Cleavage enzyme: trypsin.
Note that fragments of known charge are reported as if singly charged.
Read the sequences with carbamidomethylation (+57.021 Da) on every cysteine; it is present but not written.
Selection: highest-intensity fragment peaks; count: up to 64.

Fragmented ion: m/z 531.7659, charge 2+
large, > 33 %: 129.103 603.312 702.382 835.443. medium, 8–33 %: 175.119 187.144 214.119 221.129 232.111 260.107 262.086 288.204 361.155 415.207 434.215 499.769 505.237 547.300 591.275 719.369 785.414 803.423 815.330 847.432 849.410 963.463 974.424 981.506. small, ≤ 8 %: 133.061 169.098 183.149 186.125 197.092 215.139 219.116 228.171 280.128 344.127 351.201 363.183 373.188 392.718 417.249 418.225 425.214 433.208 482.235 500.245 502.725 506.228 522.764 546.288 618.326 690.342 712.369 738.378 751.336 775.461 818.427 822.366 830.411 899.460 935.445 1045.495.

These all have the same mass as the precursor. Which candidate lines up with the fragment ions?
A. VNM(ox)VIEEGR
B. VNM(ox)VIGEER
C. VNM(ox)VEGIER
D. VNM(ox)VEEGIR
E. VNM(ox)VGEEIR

E - VNM(ox)VGEEIR. b and y ions with a match: 9 for A, 10 for B, 10 for C, 10 for D and 12 for E.

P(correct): 0.99
Peak annotations: y5+ at 603.312, y6+ at 702.382, y7+ at 849.410, b3+ at 361.155, b2+ at 214.119, y7-CH4SO+ at 785.414, y2+ at 288.204, y1+ at 175.119, internal-NM(ox) at 262.086, prec-CH4SO++ at 499.769, y8+ at 963.463, y8++ at 482.235, b3-NH3+ at 344.127, y3+ at 417.249, prec-H2O++ at 522.764, y4+ at 546.288, a2+ at 186.125, y8-CH4SO+ at 899.460, b2-NH3+ at 197.092, y7++ at 425.214